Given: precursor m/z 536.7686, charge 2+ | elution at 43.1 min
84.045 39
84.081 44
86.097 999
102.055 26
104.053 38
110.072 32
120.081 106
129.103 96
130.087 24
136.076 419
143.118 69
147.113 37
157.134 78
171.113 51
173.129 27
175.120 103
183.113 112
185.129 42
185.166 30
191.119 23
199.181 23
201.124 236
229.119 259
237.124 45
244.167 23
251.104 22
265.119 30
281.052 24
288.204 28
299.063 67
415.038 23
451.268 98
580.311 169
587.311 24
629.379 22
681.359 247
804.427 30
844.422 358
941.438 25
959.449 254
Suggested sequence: IDYTEYIR
Probability correct: 99%
Modifications: none | Molecular formula: C49H73N11O16 | Monoisotopic mass: 1071.5237 Da | Error: -1.0 ppm | Bonds covered: 7 of 7 | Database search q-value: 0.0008 | Stretches of unproven order: none
Interpreted peaks: 86.097 [immonium L/I], 136.076 [immonium Y], 844.422 [y6], 229.119 [b2], 959.449 [y7], 681.359 [y5], 201.124 [a2], 580.311 [y4], 175.120 [y1], 451.268 [y3], 237.124 [internal YT-CO], 84.045 [immonium E-H2O], 265.119 [internal YT], 288.204 [y2], 102.055 [immonium E], 941.438 [y7-H2O]

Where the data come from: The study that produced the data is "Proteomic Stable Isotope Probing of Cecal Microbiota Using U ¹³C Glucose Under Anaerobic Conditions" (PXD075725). Recorded for this sample: organism: mouse cecal microbiota; treatment: 100% U-13C glucose labelling; medium: deoxygenated M9 medium with 0.3 g/L sodium thioglycolate; setting: anaerobic incubation. Digestion was done with trypsin. The peptide ions were fragmented by HCD; the mass spectrometer was Orbitrap Fusion Lumos.